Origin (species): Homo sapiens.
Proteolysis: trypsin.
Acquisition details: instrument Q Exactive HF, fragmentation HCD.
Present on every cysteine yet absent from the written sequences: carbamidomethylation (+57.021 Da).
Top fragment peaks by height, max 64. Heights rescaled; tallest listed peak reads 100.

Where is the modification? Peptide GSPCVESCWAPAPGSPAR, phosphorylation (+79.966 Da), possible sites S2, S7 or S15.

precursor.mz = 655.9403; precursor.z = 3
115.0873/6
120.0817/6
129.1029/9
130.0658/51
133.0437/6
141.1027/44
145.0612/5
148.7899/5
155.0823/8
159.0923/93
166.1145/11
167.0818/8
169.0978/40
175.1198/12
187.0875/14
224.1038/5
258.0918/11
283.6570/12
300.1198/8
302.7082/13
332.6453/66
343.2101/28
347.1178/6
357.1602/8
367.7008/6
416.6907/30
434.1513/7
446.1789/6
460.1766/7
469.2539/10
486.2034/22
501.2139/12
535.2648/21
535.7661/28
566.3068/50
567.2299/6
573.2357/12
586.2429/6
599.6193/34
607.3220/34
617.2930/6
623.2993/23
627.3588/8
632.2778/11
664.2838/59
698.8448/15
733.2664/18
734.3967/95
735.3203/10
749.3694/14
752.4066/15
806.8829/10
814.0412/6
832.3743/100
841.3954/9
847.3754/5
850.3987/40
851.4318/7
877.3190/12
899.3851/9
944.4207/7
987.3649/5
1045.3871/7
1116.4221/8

ion(s): y_6^2+ at 332.6453, y_6 at 664.2838 and y_8 at 832.3743 | fits: S15 | does not fit: S7. y_6^2+ at 332.6453, y_6 at 664.2838 and y_8 at 832.3743 can be matched with the modification on S15, but not with it on S2. GSPCVESCWAPAPGS[Phospho]PAR, modified at S15.

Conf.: very strong, 99%
Labelled peaks:
832.3743: y_8
734.3967: y_8-H3PO4
159.0923: W immonium
332.6453: y_6^2+
664.2838: y_6
566.3068: y_6-H3PO4
141.1027: internal-AP-CO
169.0978: internal-AP
416.6907: y_8^2+
343.2101: y_3
486.2034: internal-PCVE
733.2664: internal-PCVESC
283.6570: y_6-H3PO4^2+
501.2139: b_5
877.3190: b_8
175.1198: y_1
573.2357: internal-PCVES
258.0918: internal-PC
469.2539: y_5-H3PO4
735.3203: y_7
1116.4221: b_10-H2O
357.1602: internal-PCV
155.0823: internal-PG
1045.3871: b_9-H2O
434.1513: internal-SCW
133.0437: C(cam) immonium
347.1178: internal-CW
367.7008: y_8-H3PO4^2+
567.2299: y_5
145.0612: b_2
224.1038: b_3-H2O